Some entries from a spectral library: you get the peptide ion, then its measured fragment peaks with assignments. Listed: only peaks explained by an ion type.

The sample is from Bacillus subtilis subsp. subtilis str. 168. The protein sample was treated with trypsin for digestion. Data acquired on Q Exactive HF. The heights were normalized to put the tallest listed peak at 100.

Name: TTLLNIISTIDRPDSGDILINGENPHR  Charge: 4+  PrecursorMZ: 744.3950
102.0555	13	Imm-E
110.0717	16	Imm-H
175.1078	54	a(2)
175.1191	37	y(1)
185.0921	56	b(2)-H2O
203.1027	82	b(2)
298.1761	100	b(3)-H2O
316.1866	48	b(3)
341.2183	60	int LLN
409.2307	31	y(3)
412.1934	12	y(7)++
429.2705	16	b(4)
454.3026	16	int LLNI
468.7362	10	y(8)++
523.2742	17	y(4)
526.2868	15	b(5)-NH3
656.3980	16	b(6)
709.3389	29	y(6)
736.0330	24	y(20)+++
740.1440	34	p-NH3++++
740.3909	14	p-NH3++++ isotope
773.7285	58	y(21)+++
811.4221	16	y(22)+++
811.7564	30	y(22)+++ isotope
817.4041	9	y(15)++
823.3804	82	y(7)
849.4362	30	y(23)+++
887.1315	22	y(24)+++
887.4667	58	y(24)+++ isotope
924.8267	30	y(25)+++
936.4647	30	y(8)
952.9666	14	y(17)++
1060.0282	15	y(19)++
1103.5464	42	y(20)++
1160.0879	28	y(21)++
Confidence: 0.99

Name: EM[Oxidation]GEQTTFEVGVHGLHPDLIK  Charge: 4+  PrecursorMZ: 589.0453
101.0714	11	Imm-Q
102.0554	34	a(1)
104.0533	8	Imm-M
110.0716	54	Imm-H
120.0810	100	Imm-F
129.1023	42	y(1)-H2O
130.0863	29	y(1)-NH3
147.1128	43	y(1)
187.1441	8	y(3)++
213.0872	16	b(2)-CH4SO
260.1969	13	y(2)
326.1709	12	int PDL
373.2813	7	y(3)
515.2968	14	y(9)++
554.6381	7	y(15)+++
584.5444	10	p-H2O++++
585.3601	15	y(5)
593.3423	38	y(11)++
642.8757	30	y(12)++
707.3960	14	y(13)++
780.9309	19	y(14)++
892.5256	11	y(8)
Confidence: 0.99